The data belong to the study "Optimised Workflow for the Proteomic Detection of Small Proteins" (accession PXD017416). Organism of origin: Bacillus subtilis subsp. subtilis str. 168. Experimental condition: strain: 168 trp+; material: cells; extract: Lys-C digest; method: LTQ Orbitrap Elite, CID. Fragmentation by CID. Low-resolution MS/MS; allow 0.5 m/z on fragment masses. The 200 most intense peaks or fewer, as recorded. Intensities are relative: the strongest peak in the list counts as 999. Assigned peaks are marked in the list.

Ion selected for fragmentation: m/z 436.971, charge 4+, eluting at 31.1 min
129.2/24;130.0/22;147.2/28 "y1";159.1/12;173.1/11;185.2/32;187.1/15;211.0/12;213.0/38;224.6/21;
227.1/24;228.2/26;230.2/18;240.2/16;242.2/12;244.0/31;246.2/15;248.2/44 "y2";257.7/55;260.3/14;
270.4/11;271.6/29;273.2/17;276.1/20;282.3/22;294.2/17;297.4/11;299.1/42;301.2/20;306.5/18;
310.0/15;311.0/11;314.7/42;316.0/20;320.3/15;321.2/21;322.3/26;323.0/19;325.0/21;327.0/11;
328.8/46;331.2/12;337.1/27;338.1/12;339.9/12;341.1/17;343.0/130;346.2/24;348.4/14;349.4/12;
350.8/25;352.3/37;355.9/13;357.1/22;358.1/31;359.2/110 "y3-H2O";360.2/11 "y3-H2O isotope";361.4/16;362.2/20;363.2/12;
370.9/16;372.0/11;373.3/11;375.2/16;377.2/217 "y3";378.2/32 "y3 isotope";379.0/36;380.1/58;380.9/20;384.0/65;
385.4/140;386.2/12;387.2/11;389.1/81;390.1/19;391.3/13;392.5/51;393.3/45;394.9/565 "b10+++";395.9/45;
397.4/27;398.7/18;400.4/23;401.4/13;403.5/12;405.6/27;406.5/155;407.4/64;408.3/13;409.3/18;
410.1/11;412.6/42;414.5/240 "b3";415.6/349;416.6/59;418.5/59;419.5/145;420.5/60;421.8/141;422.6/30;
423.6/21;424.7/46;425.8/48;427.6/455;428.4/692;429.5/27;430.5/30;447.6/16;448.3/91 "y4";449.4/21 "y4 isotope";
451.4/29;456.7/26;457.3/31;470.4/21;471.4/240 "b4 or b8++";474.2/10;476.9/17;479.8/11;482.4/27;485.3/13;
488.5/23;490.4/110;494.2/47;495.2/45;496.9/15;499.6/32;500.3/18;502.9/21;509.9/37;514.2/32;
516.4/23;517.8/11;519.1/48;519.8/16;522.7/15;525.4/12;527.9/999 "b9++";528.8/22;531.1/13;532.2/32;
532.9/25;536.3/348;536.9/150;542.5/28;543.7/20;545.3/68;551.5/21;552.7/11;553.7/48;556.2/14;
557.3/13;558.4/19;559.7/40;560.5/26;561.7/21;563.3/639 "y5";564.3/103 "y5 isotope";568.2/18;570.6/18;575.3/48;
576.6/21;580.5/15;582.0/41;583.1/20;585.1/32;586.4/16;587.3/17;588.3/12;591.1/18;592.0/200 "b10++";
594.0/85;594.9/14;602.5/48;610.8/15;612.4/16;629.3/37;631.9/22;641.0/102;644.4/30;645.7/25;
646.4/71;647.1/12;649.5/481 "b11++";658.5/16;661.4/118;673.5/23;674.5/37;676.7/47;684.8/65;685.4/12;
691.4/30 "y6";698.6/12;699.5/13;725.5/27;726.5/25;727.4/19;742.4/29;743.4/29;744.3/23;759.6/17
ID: YHLGANRELQDAETK - confident
Elemental formula: C74H117N23O26; Monoisotopic mass: 1743.8540 Da; Intensity explained: 35%; Bonds covered: 7 of 14; Source protein: 2-oxoglutarate dehydrogenase E1 component (odhA, P23129); Organism: Bacillus subtilis; Precursor neutral mass: 1743.855 Da